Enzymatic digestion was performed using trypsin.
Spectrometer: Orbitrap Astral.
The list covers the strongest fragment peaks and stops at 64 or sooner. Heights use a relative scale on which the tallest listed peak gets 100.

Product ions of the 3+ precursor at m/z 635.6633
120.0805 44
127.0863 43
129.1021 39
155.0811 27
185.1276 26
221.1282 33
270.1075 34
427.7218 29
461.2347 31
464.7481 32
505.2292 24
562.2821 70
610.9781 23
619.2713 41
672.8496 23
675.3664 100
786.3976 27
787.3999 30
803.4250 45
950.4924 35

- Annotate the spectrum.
  675.37 → y_6
562.28 → y_5
803.43 → y_7
120.08 → imm F
127.09 → a_2
129.10 → y_1-H2O
950.49 → y_8
270.11 → b_3
461.23 → y_4
787.40 → b_14++
427.72 → b_8++
786.40 → y_7-NH3
155.08 → b_2

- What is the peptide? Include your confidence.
  GPDNKKDVTFQLTENAK, 99%